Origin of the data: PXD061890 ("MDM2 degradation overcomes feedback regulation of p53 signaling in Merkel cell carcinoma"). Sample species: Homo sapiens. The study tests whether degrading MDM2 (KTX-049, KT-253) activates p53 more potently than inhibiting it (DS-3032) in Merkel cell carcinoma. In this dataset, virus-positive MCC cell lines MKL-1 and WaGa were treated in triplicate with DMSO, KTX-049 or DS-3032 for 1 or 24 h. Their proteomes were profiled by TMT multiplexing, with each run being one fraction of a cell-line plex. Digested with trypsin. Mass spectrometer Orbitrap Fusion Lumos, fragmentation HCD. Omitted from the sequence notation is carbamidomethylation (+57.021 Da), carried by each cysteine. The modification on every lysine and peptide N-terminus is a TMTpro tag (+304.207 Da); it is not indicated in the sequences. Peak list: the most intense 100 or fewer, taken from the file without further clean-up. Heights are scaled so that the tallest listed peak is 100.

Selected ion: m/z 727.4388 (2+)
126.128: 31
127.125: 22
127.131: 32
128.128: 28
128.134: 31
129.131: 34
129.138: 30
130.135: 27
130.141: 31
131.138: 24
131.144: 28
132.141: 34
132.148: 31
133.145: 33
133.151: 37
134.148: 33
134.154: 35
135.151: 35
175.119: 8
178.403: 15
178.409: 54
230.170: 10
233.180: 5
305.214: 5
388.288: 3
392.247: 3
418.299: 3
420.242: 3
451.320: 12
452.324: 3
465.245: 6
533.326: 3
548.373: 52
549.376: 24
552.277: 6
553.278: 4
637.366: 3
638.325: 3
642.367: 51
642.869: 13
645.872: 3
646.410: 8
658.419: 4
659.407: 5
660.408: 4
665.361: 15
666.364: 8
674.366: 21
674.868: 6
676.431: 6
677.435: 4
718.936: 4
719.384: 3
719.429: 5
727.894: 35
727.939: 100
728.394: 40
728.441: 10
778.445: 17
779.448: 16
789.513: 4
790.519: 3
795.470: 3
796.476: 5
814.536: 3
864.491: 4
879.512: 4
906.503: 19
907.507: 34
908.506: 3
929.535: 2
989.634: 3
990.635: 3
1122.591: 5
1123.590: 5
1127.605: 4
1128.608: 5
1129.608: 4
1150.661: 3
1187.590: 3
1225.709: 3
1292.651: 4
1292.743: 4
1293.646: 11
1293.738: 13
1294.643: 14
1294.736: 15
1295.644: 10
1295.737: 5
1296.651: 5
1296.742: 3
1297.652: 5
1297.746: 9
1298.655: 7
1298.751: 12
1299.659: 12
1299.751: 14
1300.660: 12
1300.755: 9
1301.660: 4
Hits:
1) CSLLQPK (very high)
Chemical formula: C52[13C]14H114N12[15N]4O17S; Monoisotopic mass: 1452.8620 Da; Bonds covered: 6 of 6; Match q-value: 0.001; Observed mass: 1452.863 Da
Assignments: 126.128 [reporter], 127.125 [reporter], 127.131 [reporter], 128.128 [reporter], 128.134 [reporter], 129.131 [reporter], 129.138 [reporter], 130.135 [reporter], 130.141 [reporter], 131.138 [reporter], 131.144 [reporter], 132.141 [reporter], 132.148 [reporter], 133.145 [reporter], 133.151 [reporter], 134.148 [reporter], 134.154 [reporter], 135.151 [reporter], 305.214 [intact tag], 451.320 [y1], 452.324 [y1 isotope], 465.245 [b1], 548.373 [y2], 549.376 [y2 isotope], 552.277 [b2], 553.278 [b2 isotope], 637.366 [a3], 658.419 [y3-H2O], 659.407 [y3-NH3], 660.408 [y3-NH3 isotope], 665.361 [b3], 666.364 [b3 isotope], 676.431 [y3], 677.435 [y3 isotope], 778.445 [b4], 779.448 [b4 isotope], 789.513 [y4], 790.519 [y4 isotope], 906.503 [b5], 989.634 [y6]